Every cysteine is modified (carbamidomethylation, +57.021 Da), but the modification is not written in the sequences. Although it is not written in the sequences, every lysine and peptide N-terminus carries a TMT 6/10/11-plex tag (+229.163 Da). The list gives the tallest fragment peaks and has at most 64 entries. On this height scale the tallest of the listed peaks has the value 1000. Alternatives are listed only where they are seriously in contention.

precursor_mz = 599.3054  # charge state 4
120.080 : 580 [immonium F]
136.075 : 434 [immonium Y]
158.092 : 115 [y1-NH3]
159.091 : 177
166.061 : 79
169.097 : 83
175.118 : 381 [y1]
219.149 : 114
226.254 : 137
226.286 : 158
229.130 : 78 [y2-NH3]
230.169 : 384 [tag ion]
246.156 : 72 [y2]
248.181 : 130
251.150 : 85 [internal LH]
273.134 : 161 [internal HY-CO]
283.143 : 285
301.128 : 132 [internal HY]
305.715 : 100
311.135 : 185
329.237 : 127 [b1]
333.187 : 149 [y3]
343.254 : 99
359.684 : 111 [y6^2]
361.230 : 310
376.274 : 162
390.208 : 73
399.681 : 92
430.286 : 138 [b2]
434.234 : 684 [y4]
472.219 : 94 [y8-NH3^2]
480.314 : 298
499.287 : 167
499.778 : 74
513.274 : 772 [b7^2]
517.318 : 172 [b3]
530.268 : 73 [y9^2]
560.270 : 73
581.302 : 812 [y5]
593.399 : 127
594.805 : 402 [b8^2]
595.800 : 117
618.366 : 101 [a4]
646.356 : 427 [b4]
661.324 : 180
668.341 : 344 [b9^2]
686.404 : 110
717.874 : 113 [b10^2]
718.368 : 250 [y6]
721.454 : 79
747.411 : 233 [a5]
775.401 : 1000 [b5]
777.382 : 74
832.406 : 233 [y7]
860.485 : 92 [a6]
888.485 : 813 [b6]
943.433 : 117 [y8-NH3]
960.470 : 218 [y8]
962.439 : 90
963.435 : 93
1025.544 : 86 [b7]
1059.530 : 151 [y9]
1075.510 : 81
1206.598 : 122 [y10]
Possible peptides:
1. VTSEELHYFVQNHFTSAR 99%
Modified residues: only the fixed ones
Molecular formula: C105[13C]4H161N28[15N]O32
Monoisotopic mass: 2393.1967 Da
Error: -1.8 ppm
Bond coverage: 17 of 17
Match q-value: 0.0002
Source protein: Cytochrome b-c1 complex subunit 2, mitochondrial (UQCRC2, P22695)
Position in protein: 200-217
Observed mass: 2393.192 Da
Order taken from the database: none

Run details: Species: Homo sapiens. Experimental condition: strain: SaOS-2; material: osteosarcoma cells; tmt mix: MST4 overexpression and empty vector control, three replicates each. Enzyme used for proteolysis: trypsin. The fragmentation method was HCD, and the measurements were made on Orbitrap Fusion.